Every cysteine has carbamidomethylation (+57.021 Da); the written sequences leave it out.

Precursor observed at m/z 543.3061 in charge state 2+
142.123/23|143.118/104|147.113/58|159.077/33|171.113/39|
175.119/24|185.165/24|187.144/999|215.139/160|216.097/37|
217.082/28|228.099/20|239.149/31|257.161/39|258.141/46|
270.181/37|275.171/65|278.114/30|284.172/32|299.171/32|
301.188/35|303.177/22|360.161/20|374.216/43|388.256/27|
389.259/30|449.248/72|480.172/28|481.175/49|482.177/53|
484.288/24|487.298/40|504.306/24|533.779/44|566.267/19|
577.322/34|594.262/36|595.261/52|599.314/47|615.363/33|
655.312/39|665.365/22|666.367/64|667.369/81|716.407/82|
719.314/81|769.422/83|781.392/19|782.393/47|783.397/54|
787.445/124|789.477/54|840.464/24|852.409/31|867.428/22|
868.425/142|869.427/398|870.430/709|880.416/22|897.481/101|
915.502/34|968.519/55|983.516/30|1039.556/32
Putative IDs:
1. GLQATQLAQR (confident, 99%)
Modifications: none
Chemical formula: C45H80N16O15
Calculated mass: 1084.5989 Da
Mass error: -1.2 ppm
Cleavages seen: 8 of 9
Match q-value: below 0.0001
Protein: Thiosulfate sulfurtransferase like domain containing 1 (TSTD1, F1MW03)
Location: 106-115
Neutral mass: 1084.598 Da
Residues the ladder does not order: G1-L2
Matched peaks:
a2: 143.118
b2: 171.113
y1: 175.119
b3: 299.171
y2: 303.177
y3: 374.216
y8-H2O^2: 449.248
y4: 487.298
b6: 599.314
y5: 615.363
y6: 716.407
y7-H2O: 769.422
y7: 787.445
y8-H2O: 897.481
y8: 915.502

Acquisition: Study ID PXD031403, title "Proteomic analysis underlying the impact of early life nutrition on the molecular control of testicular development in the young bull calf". Sample source (organism): Bos taurus. Experimental condition: material: testes parenchyma. Peptides were generated by digestion with trypsin. The mass spectrometer used was Q Exactive, with HCD as the fragmentation method.